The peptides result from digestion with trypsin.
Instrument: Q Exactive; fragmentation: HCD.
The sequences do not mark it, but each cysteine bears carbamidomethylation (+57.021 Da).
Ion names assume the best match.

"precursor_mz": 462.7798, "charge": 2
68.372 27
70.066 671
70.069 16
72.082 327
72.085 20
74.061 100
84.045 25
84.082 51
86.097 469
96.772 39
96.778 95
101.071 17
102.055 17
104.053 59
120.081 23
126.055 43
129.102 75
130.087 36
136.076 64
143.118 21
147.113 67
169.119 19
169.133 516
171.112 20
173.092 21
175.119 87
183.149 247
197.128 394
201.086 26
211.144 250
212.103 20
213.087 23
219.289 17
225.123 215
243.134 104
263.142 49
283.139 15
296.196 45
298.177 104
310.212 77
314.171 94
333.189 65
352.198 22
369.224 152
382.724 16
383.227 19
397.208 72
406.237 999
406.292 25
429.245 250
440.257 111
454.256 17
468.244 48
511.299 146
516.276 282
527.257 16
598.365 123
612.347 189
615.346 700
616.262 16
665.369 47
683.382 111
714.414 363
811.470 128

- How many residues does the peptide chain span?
  The peptide has 9 residues.

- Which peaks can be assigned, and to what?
  147.113 -> y1 +K, 429.245 -> y4 +PNA, 516.276 -> y5 +S, 615.346 -> y6 +V, 714.414 -> y7 +V, 811.470 -> y8 +P, 406.237 -> y8^2+, 211.144 -> b2 +LP, 310.212 -> b3 +V, 129.102 -> y1-H2O, 130.087 -> y1-NH3, 183.149 -> a2, 169.133 -> internal PV-CO, 197.128 -> internal PV, 212.103 -> internal PN, 283.139 -> internal PNA, 296.196 -> internal PVV, 383.227 -> internal PVVS, 70.066 -> Imm-P, 72.082 -> Imm-V, 84.082 -> Imm-K-NH3, 86.097 -> Imm-L/I

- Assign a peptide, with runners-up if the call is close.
  1. LPVVSPNAK | 0.99

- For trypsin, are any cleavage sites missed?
  None were missed.

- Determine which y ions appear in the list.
  y1, y4, y5, y6, y7 and y8.

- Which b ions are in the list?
  b2 and b3.

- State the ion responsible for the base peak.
  m/z 406.237 is labelled y8^2+, which refers to the last 8 residues (PVVSPNAK), charge 2+.